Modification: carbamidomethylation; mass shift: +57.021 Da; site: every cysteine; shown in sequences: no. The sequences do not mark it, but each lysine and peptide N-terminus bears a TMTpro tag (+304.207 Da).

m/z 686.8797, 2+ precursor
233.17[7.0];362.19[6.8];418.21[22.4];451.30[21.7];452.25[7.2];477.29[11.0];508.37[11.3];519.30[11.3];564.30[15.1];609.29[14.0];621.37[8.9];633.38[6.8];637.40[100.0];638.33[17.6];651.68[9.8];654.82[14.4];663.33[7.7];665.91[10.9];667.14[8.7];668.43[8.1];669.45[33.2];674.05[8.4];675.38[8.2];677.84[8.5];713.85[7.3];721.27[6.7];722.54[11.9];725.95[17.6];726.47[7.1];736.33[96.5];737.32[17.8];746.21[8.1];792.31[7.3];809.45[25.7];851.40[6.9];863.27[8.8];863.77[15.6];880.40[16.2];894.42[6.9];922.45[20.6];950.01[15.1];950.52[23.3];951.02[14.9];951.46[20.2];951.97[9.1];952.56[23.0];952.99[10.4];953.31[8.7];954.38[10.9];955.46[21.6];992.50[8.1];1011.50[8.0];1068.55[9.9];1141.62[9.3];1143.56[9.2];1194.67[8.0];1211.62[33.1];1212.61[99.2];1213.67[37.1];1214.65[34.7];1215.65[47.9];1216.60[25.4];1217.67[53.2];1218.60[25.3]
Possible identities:
- GMAGDWK, 0.99
Monoisotopic mass: 1371.7466 Da | Precursor error: -1.3 ppm | Explained intensity: 31% | Bond coverage: 6 of 6 | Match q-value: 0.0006 | Precursor neutral mass: 1371.745 Da
Fragment assignments:
ion	m/z
y1 +K	451.30
y2 +W	637.40
y4 +GD	809.45
y5 +A	880.40
y6 +M	1011.50
b1 +G	362.19
b3 +MA	564.30
b4 +G	621.37
b5 +D	736.33
b6 +W	922.45
y4-NH3	792.31
a6	894.42
prec-H2O(2+)	677.84
y1 iso1	452.25
y2 iso1	638.33
b5 iso1	737.32

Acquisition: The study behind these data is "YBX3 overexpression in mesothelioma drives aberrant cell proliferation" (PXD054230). Sample organism: Homo sapiens. The sample: material: cultured cells; mixed conditions: mesothelioma patient-derived cell lines 7T, 8T, 13T and healthy primary control cells. Cleaved with trypsin. For these measurements the instrument was Orbitrap Fusion Lumos and fragmentation was done by CID. Fragments were measured at unit resolution, so match them within 0.5 m/z.